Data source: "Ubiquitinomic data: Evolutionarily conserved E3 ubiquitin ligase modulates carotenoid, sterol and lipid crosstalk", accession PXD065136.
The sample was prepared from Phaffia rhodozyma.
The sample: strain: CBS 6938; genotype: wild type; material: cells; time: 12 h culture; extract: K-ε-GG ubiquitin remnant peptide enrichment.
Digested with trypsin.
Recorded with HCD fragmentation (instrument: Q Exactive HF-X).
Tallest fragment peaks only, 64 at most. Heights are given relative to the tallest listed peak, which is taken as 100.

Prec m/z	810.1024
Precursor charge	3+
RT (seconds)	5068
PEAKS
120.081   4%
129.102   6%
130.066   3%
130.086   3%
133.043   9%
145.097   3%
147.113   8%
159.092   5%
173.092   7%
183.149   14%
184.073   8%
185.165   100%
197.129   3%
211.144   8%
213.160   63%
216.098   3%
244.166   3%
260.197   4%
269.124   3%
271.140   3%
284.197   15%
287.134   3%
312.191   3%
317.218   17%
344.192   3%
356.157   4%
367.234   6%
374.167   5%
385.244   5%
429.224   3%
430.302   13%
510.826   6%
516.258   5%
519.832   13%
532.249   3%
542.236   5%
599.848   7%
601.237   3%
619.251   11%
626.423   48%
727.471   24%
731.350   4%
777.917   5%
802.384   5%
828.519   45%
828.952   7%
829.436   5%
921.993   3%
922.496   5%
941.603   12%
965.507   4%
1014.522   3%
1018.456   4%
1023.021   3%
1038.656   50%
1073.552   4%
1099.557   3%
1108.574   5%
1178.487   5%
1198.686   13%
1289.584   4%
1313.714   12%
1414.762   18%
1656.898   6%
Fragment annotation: y1+ (147.113) | y2+ (260.197) | y3+ (317.218) | y4+ (430.302) | y6+ (626.423) | y7+ (727.471) | y8+ (828.519) | y9+ (941.603) | y10+ (1038.656) | y10++ (519.832) | y11+ (1198.686) | y11++ (599.848) | y12+ (1313.714) | y13+ (1414.762) | y14+ (1656.898) | y14++ (828.952) | y15++ (921.993) | y16++ (965.507) | y19++ (1108.574) | b2+ (213.160) | b3+ (284.197) | b4+ (385.244) | y1-H2O+ (129.102) | y1-NH3+ (130.086) | y10-H2O++ (510.826) | y19-H2O++ (1099.557) | b4-H2O+ (367.234) | a2+ (185.165) | internal AT-CO (145.097) | internal AT (173.092) | internal PL-CO (183.149) | internal PV (197.129) | internal PL (211.144) | internal TN (216.098) | internal ATN-H2O (269.124) | internal ATN (287.134) | internal PLT (312.191) | internal K(gg)T (344.192) | internal ATNS (374.167) | internal WK(gg) (429.224) | internal SWK(gg) (516.258) | internal K(gg)TDC(cam) (619.251) | Imm-C(cam) (133.043) | Imm-W (159.092) | y15++ isotope (922.496)
Best candidate: LVATNSWK(gg)TDC(cam)PLTTPVLGLK
P(correct): 99%
Elemental formula: C108H178N28O33S | Intensity explained: 89% | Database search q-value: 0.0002 | From protein: Saccharopine dehydrogenase [NAD(+), L-lysine-forming] (A0A0F7SHI1) | Position in protein: 61-81